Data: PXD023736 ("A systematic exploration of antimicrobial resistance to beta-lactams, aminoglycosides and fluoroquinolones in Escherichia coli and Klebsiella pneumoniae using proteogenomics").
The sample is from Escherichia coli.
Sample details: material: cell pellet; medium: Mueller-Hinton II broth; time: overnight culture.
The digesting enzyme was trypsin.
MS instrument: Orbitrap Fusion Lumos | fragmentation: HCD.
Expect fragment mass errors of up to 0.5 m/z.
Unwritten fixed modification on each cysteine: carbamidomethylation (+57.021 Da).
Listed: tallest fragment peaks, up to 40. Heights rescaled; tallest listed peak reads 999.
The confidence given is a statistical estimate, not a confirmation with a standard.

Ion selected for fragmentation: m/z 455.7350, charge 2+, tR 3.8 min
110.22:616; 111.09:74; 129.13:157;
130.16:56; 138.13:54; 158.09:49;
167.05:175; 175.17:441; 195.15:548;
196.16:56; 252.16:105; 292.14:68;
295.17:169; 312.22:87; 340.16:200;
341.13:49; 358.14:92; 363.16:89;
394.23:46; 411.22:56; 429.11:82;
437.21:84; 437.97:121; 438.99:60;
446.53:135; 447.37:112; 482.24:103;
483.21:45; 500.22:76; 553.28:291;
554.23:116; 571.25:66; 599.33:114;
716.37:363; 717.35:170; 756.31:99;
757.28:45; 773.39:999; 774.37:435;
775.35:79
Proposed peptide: HGYAAVHR
Confidence: 99%
Not ruled out: nothing close
Elemental formula: C40H59N15O10; Calculated mass: 909.4569 Da; Bonds covered: 7 of 7; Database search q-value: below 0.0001; From protein: Cysteine desulfurase (sufS, Q7ADI4); Protein positions: 49-56; Taxon: Escherichia coli; Order not fixed by the main ion series: none
Identified fragments: 158.09 (y(1)-NH3), 167.05 (a(2)), 175.17 (y(1)), 195.15 (b(2)), 295.17 (y(2)-NH3), 312.22 (y(2)), 340.16 (b(3)-H2O), 358.14 (b(3)), 394.23 (y(3)-NH3), 429.11 (b(4)), 446.53 (precursor-H2O 2+), 482.24 (y(4) or b(5)-H2O), 500.22 (b(5)), 553.28 (y(5)), 554.23 (y(5) M+1), 571.25 (a(6)), 599.33 (b(6)), 716.37 (y(6)), 717.35 (y(6) M+1), 756.31 (y(7)-NH3), 757.28 (y(7)-NH3 M+1), 773.39 (y(7)), 774.37 (y(7) M+1)